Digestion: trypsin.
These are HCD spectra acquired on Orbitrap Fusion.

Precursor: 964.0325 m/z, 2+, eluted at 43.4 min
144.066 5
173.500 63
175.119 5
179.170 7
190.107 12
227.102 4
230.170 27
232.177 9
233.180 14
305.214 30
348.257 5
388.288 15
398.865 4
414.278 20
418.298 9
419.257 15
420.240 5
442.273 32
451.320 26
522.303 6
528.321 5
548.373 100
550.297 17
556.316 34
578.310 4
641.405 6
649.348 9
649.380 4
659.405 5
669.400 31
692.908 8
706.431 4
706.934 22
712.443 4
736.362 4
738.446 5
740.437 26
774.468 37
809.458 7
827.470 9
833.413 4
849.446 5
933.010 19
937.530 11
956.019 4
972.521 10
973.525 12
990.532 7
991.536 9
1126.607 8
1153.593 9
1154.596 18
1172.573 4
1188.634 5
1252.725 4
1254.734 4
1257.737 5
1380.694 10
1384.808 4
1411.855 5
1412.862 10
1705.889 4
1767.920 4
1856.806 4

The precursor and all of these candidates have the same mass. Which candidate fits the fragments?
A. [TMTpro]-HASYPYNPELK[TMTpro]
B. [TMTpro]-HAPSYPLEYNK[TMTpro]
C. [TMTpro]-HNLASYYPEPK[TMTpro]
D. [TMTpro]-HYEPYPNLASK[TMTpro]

C, sequence [TMTpro]-HNLASYYPEPK[TMTpro]. The b and y ion matches total 2 for A, 2 for B, 11 for C and 2 for D.

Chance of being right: 0.99
Fragment annotation:
ion	m/z
int. PE	227.102
intact tag	305.214
a1	414.278
b1	442.273
y1	451.320
a2	528.321
y2	548.373
b2	556.316
a3	641.405
y3-H2O	659.405
b3	669.400
a4	712.443
b4	740.437
y4	774.468
b5-H2O	809.458
b5	827.470
y5	937.530
b6-H2O	972.521
b6-H2O isotope	973.525
b6	990.532
b6 isotope	991.536
b7	1153.593